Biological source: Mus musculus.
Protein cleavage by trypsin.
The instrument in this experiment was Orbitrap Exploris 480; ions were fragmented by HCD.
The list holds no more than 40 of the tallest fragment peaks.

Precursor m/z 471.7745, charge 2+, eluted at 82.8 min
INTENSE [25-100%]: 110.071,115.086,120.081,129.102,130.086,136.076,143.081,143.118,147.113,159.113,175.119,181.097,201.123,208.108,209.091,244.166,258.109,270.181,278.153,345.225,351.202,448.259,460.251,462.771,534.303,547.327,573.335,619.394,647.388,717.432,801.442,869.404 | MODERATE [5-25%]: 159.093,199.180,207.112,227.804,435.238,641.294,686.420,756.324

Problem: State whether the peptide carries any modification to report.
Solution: No modification to report.

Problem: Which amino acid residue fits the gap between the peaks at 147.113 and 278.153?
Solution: The spacing of 131.040 matches methionine (M), whose residue mass is 131.040.

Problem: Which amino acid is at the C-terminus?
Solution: Lysine [K].

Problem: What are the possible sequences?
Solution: QPGIVGLMK
Conf.: firm
Runners-up: none close

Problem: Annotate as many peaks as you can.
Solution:
y1 147.113
y2 278.153
y4 448.259
y5 547.327
y7 717.432
y1-18 129.102
y1-17 130.086
b2-18 208.108
b2-17 209.091
b6-18 534.303
b7-18 647.388
prec-18^2+ 462.771
internal-GIV 270.181

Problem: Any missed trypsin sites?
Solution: Missed cleavages: none.

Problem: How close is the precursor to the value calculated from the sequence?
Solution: Expected m/z 471.7757; deviation -2.5 ppm.

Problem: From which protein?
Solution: Thymocyte nuclear protein 1 (Thyn1, Q91YJ3), residues 121 to 129.